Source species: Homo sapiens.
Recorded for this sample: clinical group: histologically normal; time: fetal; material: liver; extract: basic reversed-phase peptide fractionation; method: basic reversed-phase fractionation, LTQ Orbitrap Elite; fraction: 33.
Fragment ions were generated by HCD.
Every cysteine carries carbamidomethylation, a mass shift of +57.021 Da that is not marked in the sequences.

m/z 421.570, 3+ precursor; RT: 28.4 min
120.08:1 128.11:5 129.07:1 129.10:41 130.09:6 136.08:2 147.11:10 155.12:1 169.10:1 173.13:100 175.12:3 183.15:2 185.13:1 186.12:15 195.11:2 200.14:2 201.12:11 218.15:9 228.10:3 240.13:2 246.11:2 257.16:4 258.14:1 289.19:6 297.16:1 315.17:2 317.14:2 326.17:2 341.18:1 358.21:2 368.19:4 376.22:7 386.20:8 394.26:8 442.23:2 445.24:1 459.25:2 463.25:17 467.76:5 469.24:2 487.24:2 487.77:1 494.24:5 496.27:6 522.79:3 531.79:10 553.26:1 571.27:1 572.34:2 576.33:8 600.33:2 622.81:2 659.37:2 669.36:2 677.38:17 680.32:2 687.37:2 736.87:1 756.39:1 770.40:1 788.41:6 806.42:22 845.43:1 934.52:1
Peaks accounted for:
ion	m/z
y_1	147.11
y_2	218.15
y_3	289.19
y_4	376.22
y_5	463.25
y_6	576.33
y_7	677.38
y_8	806.42
y_9	934.52
y_9²⁺	467.76
y_10²⁺	496.27
y_11²⁺	531.79
b_2	201.12
b_7	687.37
y_1-H2O	129.10
y_1-NH3	130.09
y_2-H2O	200.14
y_4-H2O	358.21
y_5-H2O	445.24
y_7-H2O	659.37
y_8-H2O	788.41
y_9-NH3²⁺	459.25
y_11-H2O²⁺	522.79
b_7-H2O	669.36
a_2	173.13
internal AG	129.07
internal IA	185.13
internal GK	186.12
internal SSA-H2O	228.10
internal KE-H2O	240.13
internal SSA	246.11
internal AGK	257.16
internal KE	258.14
internal GKE-H2O	297.16
internal GKE	315.17
internal SSAA	317.14
internal AGKE	386.20
Leading candidate: SIAGKETLSSAAK
Probability: 0.99
Could also be: n/a
Modified residues: none; Formula: C53H95N15O20; Cleavages seen: 11 of 12; Measured neutral mass: 1261.688 Da